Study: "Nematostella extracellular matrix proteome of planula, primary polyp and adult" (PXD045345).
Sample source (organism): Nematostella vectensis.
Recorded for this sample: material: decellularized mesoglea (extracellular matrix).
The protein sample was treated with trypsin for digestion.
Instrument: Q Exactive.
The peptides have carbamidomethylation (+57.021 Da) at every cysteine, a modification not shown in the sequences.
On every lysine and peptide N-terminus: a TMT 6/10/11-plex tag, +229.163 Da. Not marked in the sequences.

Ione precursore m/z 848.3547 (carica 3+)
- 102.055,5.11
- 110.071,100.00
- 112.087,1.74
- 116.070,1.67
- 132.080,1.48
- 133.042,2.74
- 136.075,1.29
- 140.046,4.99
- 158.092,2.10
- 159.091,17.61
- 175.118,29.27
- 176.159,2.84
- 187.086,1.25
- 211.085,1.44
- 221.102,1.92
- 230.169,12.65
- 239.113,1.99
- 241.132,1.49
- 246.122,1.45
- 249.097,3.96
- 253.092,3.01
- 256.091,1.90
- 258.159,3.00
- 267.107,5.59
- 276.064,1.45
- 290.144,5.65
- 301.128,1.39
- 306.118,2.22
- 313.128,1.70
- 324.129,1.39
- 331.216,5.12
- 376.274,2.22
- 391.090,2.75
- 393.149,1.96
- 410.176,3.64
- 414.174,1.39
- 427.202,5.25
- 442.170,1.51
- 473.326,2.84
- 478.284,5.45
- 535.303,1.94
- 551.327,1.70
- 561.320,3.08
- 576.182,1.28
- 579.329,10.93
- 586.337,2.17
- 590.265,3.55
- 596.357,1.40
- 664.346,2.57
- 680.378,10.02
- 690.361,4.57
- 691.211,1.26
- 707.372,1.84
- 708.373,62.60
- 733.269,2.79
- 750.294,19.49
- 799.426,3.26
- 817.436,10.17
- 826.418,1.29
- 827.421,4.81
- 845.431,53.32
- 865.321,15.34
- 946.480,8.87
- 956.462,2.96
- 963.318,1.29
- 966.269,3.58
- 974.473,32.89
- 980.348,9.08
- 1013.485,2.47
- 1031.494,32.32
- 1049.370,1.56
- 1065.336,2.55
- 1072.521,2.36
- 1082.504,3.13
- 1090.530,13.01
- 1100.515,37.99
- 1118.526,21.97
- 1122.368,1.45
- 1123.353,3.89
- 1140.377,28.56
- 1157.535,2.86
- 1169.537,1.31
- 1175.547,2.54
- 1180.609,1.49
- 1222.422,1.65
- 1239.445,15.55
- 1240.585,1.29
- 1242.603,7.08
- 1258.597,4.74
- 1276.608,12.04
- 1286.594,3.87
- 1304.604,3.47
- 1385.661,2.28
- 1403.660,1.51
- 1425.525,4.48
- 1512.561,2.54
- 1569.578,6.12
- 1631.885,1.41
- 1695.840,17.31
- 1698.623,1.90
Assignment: TFTEHEGSWVCDDCYHDR [firm, 99%]
Intensity explained: 86%
Backbone bonds with an ion: 17 of 17
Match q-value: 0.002
Protein: LIM zinc-binding domain-containing protein (NEMVEDRAFT_v1g127058, A7SQ31)
Protein's organism: Nematostella vectensis
Measured neutral mass: 2542.042 Da
Residues the ladder does not order: none
Peak annotations:
y1 175.118
y2 290.144
y3 427.202
y4 590.265
y5 750.294
y6 865.321
y7 980.348
y8 1140.377
y9 1239.445
y10 1425.525
y11 1512.561
y12 1569.578
y13 1698.623
b1 331.216
b2 478.284
b3 579.329
b4 708.373
b5 845.431
b6 974.473
b7 1031.494
b8 1118.526
b9 1304.604
b10 1403.660
y1-NH3 158.092
y3-NH3 410.176
y5-NH3 733.269
y7-NH3 963.318
y8-H2O 1122.368
y8-NH3 1123.353
y9-NH3 1222.422
b3-H2O 561.320
b4-H2O 690.361
b5-H2O 827.421
b6-H2O 956.462
b7-H2O 1013.485
b8-H2O 1100.515
b9-H2O 1286.594
b10-H2O 1385.661
a4 680.378
a5 817.436
a6 946.480
a8 1090.530
a9 1276.608
EH-CO internal 239.113
EH-H2O internal 249.097
HD internal 253.092
EH internal 267.107
CD internal 276.064
YH internal 301.128
HEG-H2O internal 306.118
HEG internal 324.129
CDD internal 391.090
DCYH internal 576.182
imm. E 102.055
imm. H 110.071
imm. R-NH3 112.087
imm. C(cam) 133.042
imm. Y 136.075
imm. W 159.091
whole tag 230.169